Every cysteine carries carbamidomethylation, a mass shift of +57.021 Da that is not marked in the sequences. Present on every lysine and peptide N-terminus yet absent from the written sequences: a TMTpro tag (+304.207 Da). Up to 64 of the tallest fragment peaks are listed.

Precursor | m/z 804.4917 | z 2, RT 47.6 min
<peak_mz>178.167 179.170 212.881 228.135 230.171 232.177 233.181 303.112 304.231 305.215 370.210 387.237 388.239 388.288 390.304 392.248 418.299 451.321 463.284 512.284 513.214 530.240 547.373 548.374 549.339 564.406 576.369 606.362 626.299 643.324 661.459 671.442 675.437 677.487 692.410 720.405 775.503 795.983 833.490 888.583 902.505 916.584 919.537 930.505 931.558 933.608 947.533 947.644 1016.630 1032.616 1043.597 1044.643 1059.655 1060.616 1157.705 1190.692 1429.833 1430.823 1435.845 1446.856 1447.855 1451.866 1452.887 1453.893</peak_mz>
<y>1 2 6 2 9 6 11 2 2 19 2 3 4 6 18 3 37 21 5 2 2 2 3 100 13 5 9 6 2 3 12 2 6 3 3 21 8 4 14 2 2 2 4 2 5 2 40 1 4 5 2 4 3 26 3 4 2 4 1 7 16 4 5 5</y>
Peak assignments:
- 451.321: y1
- 548.374: y2
- 661.459: y3
- 775.503: y4
- 888.583: y5
- 1059.655: y7
- 1190.692: y8
- 418.299: b1
- 549.339: b2
- 606.362: b3
- 720.405: b4
- 833.490: b5
- 947.533: b6
- 1060.616: b7
- 930.505: b6-NH3
- 1043.597: b7-NH3
- 390.304: a1
- 692.410: a4
- 919.537: a6
- 1032.616: a7
- 795.983: precursor-NH3++
- 228.135: internal NL
- 303.112: internal MGN
- 305.215: whole tag
Suggested sequence: IMGNLNLPK (firm)
PTMs: only the fixed ones
Molecular formula: C60[13C]14H128N14[15N]4O18S
Cleavages seen: 8 of 8
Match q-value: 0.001
Measured neutral mass: 1606.969 Da

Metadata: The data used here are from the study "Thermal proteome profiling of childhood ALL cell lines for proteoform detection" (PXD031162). Species of origin: Homo sapiens. Experimental condition: material: cells; health: childhood B cell precursor acute lymphoblastic leukemia; extract: soluble protein after heat treatment; fraction: 56. Cleavage enzyme: trypsin. Spectra were acquired by HCD fragmentation; the instrument was Q Exactive HF.